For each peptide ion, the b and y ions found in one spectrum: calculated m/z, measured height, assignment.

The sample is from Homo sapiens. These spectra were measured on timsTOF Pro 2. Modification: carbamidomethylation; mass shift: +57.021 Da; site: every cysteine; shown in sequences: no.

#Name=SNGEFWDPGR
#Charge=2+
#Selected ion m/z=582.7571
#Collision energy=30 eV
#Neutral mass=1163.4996
idx,m/z,Int. %,ion
1,963.432,100,y8
2,444.220,92,y4
3,535.215,70,b5
4,777.368,50,y6
5,630.299,30,y5

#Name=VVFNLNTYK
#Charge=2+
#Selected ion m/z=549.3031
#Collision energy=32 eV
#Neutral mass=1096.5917
idx,m/z,Int. %,ion
1,899.462,100,y7
2,638.351,55,y5
3,752.394,42,y6
4,525.267,26,y4
5,998.531,25,y8
6,411.224,14,y3
7,346.213,12,b3
8,310.176,11,y2

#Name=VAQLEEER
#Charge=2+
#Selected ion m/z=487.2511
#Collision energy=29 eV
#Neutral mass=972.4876
idx,m/z,Int. %,ion
1,562.247,100,y4
2,304.162,76,y2
3,675.331,60,y5
4,874.427,50,y7
5,433.204,47,y3
6,803.389,19,y6

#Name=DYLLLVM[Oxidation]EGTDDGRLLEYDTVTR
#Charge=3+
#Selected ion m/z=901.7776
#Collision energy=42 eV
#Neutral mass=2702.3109
idx,m/z,Int. %,ion
1,1043.491,100,y18++
2,920.440,77,y16++
3,661.857,72,y11++
4,392.182,70,b3
5,776.884,70,y13++
6,1057.012,68,b18++
7,505.266,63,b4
8,827.408,59,y14++
9,279.098,58,b2
10,476.283,54,y4
11,719.370,52,y12++
12,1156.576,47,y20++
13,754.373,46,y6
14,1213.118,44,y21++
15,618.350,42,b5
16,883.416,42,y7
17,855.918,41,y15++
18,864.454,41,b7
19,717.418,40,b6
20,1100.034,40,y19++
21,993.496,39,b8
22,1114.525,36,b19++
23,993.957,33,y17++
24,555.295,31,y9++
25,1109.584,30,y9
26,996.500,26,y8

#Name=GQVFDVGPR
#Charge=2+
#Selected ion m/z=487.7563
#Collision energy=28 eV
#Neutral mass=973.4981
idx,m/z,Int. %,ion
1,690.357,100,y6
2,285.156,78,b3
3,428.262,68,y4
4,272.172,57,y2
5,789.425,51,y7
6,543.289,38,y5
7,329.193,33,y3

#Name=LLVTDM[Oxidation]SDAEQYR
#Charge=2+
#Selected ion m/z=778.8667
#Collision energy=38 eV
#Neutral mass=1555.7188
idx,m/z,Int. %,ion
1,595.283,100,y4
2,666.321,82,y5
3,466.241,74,y3
4,227.175,71,b2
5,1130.442,67,y9
6,1231.490,66,y10
7,326.244,64,b3
8,891.413,59,b8
9,868.380,59,y7
10,338.182,55,y2
11,781.348,52,y6
12,542.318,46,b5
13,1015.415,43,y8
14,776.386,39,b7
15,1330.558,34,y11
16,427.292,33,b4
17,1091.493,26,b10

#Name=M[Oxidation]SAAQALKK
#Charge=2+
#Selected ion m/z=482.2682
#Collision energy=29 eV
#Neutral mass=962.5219
idx,m/z,Int. %,ion
1,729.462,100,y7
2,306.112,53,b3
3,587.388,53,y5
4,235.075,48,b2
5,658.425,44,y6
6,689.329,43,b7
7,816.494,39,y8
8,459.329,38,y4
9,576.245,34,b6
10,275.208,33,y2

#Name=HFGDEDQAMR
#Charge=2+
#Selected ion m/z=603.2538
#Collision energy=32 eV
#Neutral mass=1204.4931
idx,m/z,Int. %,ion
1,921.373,100,y8
2,457.183,66,b4
3,701.253,48,b6
4,505.255,42,y4
5,864.352,35,y7
6,829.311,33,b7
7,285.135,31,b2
8,1068.442,21,y9
9,749.325,19,y6
10,1031.389,17,b9